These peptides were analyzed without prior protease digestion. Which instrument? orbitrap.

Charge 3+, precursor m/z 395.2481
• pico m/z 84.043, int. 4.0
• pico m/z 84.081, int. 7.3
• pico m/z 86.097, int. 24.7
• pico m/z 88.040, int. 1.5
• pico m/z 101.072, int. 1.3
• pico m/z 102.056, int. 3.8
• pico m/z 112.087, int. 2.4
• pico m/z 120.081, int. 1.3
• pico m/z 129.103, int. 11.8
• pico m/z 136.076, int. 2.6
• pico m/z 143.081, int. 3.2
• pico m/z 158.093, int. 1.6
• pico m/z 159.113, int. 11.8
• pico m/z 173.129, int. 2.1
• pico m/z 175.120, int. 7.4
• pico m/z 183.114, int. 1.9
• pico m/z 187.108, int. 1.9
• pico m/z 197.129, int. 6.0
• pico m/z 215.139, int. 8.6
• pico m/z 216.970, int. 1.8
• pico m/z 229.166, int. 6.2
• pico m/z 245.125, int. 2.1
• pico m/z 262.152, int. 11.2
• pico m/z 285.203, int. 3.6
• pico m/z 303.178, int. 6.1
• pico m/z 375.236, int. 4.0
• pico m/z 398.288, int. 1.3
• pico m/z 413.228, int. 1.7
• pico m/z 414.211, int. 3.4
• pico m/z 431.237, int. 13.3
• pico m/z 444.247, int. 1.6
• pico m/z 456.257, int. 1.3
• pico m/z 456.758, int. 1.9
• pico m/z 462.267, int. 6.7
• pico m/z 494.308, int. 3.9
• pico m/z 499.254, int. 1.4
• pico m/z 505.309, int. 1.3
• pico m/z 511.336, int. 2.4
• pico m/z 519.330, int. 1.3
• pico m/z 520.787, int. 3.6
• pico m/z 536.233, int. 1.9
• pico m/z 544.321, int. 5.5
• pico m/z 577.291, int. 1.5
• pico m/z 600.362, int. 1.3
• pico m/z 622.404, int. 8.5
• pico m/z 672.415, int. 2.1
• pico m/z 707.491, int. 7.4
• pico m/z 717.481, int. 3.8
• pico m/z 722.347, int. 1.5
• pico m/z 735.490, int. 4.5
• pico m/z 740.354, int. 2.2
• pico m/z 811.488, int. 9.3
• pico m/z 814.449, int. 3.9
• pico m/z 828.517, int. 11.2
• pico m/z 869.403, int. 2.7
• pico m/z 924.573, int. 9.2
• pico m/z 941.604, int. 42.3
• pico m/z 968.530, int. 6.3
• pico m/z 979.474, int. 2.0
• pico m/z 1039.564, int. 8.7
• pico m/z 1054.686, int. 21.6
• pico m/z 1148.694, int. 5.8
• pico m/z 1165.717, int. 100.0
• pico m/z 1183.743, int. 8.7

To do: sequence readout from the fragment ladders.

The 3+ precursor at m/z 395.2481 corresponds to a neutral mass of 1182.722 Da.

Reading from the C-terminal end, the y series starts at water plus a proton (19.018):
y1 175.120: +156.102 = R
y2 303.178: +128.058 = Q
y3 431.237: +128.059 = Q
y4 544.321: +113.084 = L/I
y5 672.415: +128.094 = K
y6 828.517: +156.102 = R
y7 941.604: +113.087 = L/I
y8 1054.686: +113.082 = L/I
MH+ minus the last y ion: 129.04 = E

ELIRKLQQR is the matched peptide, and its calculated mass is 1182.720 Da. The steps do not tell L from I, so the letters chosen there are not shown by the ladders.

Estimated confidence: 99%
Fragment matches:
175.120  y1
303.178  y2
431.237  y3
544.321  y4
672.415  y5
828.517  y6
941.604  y7
1054.686  y8
505.309  b8^2+
158.093  y1-NH3
413.228  y3-H2O
414.211  y3-NH3
811.488  y6-NH3
924.573  y7-NH3
519.330  y8-NH3^2+
494.308  b4-H2O
622.404  b5-H2O
735.490  b6-H2O
102.056  a1
215.139  a2
285.203  internal-RK
398.288  internal-IRK
84.043  imm E-H2O
84.081  imm K-NH3
86.097  imm L/I
101.072  imm Q
112.087  imm R-NH3
Probable co-eluting peptide: SVKEYDSISR [z=3] - b2 187.108, y2 262.152, y3 375.236, b4 444.247, y4 462.267, y5 577.291, y6 740.354, y7 869.403